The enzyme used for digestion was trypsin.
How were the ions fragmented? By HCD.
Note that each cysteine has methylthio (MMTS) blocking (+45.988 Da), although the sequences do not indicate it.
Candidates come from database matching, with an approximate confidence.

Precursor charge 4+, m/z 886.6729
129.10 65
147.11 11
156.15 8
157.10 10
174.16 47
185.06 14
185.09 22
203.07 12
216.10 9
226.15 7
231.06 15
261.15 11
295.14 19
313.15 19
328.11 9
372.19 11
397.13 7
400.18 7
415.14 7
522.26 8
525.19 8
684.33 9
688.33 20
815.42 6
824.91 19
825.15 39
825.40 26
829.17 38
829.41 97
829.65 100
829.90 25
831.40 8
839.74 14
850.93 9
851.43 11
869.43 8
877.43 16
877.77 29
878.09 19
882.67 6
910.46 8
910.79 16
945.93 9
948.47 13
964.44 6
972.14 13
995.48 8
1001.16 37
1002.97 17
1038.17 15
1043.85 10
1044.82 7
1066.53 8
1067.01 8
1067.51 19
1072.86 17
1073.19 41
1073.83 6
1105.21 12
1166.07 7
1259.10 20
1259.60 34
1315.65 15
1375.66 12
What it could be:
#1 DDPSQSANVLGEAQKLNDSQAPKADAQQN[Deamidated]NFNK [0.50]
#2 DDPSQSANVLGEAQKLNDSQAPKADAQ[Deamidated]QNNFNK [0.20]
#3 DDPSQSANVLGEAQKLNDSQAPKADAQQ[Deamidated]NNFNK [0.20]
#4 DDPSQSANVLGEAQKLNDSQAPKADAQQNN[Deamidated]FNK [0.05]
Precursor neutral mass: 3542.662 Da
What each peak is (top candidate):
y(1): 147.11
y(2): 261.15
y(4): 522.26
y(8): 964.44
y(12): 1375.66
y(12)²⁺: 688.33
y(15)²⁺: 831.40
y(17)²⁺: 945.93
y(19)²⁺: 1066.53
y(21)²⁺: 1166.07
y(23)²⁺: 1259.10
y(23)³⁺: 839.74
y(24)²⁺: 1315.65
y(24)³⁺: 877.43
y(25)³⁺: 910.46
y(26)³⁺: 948.47
y(27)³⁺: 972.14
y(28)³⁺: 1001.16
y(29)³⁺: 1043.85
y(30)³⁺: 1072.86
y(31)³⁺: 1105.21
b(2): 231.06
b(3): 328.11
b(4): 415.14
y(1)-H2O: 129.10
b(4)-H2O: 397.13
b(5)-H2O: 525.19
a(2): 203.07
int PSQ-H2O: 295.14
int PSQ: 313.15
int SANV: 372.19
int PSQS: 400.18
y(24)³⁺ iso1: 877.77
y(30)³⁺ iso1: 1073.19
y(23)²⁺ iso1: 1259.60